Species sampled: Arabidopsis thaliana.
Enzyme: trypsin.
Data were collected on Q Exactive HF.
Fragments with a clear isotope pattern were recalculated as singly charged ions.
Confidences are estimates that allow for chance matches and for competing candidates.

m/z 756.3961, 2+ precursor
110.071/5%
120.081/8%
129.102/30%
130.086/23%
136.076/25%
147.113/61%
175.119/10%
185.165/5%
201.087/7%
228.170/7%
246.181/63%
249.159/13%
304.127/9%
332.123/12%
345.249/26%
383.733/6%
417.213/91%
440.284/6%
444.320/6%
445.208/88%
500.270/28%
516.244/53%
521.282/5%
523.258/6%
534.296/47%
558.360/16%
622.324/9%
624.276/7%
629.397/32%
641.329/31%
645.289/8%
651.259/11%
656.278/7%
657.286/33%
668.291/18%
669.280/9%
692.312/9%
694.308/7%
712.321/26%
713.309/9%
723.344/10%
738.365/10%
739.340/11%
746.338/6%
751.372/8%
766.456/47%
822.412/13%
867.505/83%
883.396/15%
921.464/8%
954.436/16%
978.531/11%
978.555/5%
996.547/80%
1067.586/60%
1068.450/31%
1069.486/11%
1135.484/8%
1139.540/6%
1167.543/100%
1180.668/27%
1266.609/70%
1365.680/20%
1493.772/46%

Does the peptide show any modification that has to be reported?
Yes, record cyclisation to pyroglutamate on the N-terminus.

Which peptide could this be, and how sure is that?
[Gln->pyro-Glu]-QGYIAETHANVVVK (very high)

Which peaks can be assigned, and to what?
110.07 (imm(H)), 129.10 (y1-18), 130.09 (y1-17), 136.08 (imm(Y)), 147.11 (y1), 201.09 (AE internal), 228.17 (y2-18), 246.18 (y2), 304.13 (a3), 332.12 (b3), 345.25 (y3), 383.73 (y7^2+), 417.21 (a4), 444.32 (y4), 445.21 (b4), 516.24 (b5), 534.30 (y10^2+), 558.36 (y5), 629.40 (y6), 645.29 (b6), 746.34 (b7), 766.46 (y7), 867.51 (y8), 883.40 (b8), 954.44 (b9), 978.53 (y9-18), 996.55 (y9), 1067.59 (y10), 1139.54 (a11), 1167.54 (b11), 1180.67 (y11), 1266.61 (b12), 1365.68 (b13)